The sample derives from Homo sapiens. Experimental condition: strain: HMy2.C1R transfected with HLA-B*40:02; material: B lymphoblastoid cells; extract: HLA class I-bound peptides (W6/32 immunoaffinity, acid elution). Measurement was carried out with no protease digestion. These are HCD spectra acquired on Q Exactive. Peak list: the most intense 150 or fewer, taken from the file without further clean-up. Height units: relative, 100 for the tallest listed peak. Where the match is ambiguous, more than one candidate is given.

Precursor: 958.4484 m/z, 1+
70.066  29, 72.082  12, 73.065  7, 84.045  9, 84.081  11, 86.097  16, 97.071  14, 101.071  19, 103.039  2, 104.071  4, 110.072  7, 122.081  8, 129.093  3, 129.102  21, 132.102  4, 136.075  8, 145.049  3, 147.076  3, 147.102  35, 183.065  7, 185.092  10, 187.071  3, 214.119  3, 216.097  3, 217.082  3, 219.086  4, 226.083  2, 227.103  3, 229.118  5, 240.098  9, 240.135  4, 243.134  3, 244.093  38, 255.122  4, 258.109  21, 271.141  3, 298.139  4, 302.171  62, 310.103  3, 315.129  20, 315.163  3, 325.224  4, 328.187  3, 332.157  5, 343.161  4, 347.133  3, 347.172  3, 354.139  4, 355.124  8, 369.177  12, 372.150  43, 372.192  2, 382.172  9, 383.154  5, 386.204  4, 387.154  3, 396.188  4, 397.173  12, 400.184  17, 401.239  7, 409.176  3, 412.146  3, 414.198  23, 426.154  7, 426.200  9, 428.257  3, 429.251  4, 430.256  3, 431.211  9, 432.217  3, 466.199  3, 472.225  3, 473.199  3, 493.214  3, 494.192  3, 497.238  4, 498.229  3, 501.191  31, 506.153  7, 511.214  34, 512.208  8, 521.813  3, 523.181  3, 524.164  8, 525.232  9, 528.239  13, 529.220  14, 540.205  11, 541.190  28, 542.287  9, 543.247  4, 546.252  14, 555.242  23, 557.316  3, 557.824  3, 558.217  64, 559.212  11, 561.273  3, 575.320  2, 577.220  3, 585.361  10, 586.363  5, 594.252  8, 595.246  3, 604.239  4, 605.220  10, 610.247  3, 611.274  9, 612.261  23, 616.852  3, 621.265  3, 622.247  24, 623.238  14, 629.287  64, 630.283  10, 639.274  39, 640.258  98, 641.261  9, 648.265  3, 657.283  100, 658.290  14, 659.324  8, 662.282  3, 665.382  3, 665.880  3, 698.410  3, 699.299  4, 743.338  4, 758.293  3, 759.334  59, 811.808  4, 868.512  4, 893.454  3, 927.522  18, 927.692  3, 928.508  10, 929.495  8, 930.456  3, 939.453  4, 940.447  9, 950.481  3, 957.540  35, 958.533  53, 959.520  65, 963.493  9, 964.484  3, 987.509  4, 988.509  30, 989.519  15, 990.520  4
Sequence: NEQEGVPSV (98%)
Monoisotopic mass: 957.4403 Da | Bond coverage: 5 of 8 | Protein: FAS-associated factor 2 (FAF2, Q96CS3) | Observed mass: 957.441 Da | Residues whose order the peaks leave open: N1-E2, P7-V9
What each peak is:
302.171  y_3
401.239  y_4
244.093  b_2
372.150  b_3
501.191  b_4
558.217  b_5
657.283  b_6
540.205  b_5-18
541.190  b_5-17
639.274  b_6-18
640.258  b_6-17
216.097  a_2
473.199  a_4
629.287  a_6
940.447  precursor-18
315.129  internal QEG
387.154  internal EQE
414.198  internal QEGV
70.066  immonium P
72.082  immonium V
84.045  immonium E-18
101.071  immonium Q
641.261  b_6-17 iso1
658.290  b_6 iso1